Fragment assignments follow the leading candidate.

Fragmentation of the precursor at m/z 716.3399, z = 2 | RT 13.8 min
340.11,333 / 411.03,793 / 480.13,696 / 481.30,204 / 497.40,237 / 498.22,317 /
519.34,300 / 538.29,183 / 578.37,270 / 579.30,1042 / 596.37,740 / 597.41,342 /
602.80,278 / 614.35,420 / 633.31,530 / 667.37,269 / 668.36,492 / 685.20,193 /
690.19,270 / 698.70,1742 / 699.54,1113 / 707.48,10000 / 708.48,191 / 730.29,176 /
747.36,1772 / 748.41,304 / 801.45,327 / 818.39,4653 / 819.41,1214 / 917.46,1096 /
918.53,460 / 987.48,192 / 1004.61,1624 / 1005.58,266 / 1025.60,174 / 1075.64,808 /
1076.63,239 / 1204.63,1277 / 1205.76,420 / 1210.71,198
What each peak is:
- 707.48: precursor-18(2+)
- 818.39: y7
- 747.36: y6
- 1004.61: y9
- 1204.63: y11
- 819.41: y7 iso1
- 917.46: y8
- 1075.64: y10
- 596.37: b6-18
- 633.31: y5
- 668.36: b7-17
- 918.53: y8 iso1
- 614.35: b6
- 1205.76: y11 iso1
- 340.11: b3-17
- 801.45: y7-17
- 498.22: b5-17
- 748.41: y6 iso1
- 519.34: y4
- 602.80: y11(2+)
- 667.37: b7-18
- 1005.58: y9 iso1
- 1076.63: y10 iso1
- 497.40: b5-18
- 987.48: y9-17
- 730.29: y6-17
Candidates, best first:
1) QVEASVANNEAD[+57.0215]K | low
2) QVEASVANNE[+57.0215]ADK | very low

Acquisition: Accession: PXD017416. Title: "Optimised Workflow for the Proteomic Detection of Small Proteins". Derived from Bacillus subtilis subsp. subtilis str. 168. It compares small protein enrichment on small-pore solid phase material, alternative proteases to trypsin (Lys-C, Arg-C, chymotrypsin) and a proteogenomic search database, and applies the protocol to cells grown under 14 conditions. Conditions of this sample: strain: 168 trp+; material: cells (intracellular proteins); extract: Lys-C digest; method: LTQ Orbitrap Elite, CID. Protease for the digest: trypsin. The spectra were recorded with CID fragmentation. Fragments were measured at unit resolution, so match them within 0.5 m/z.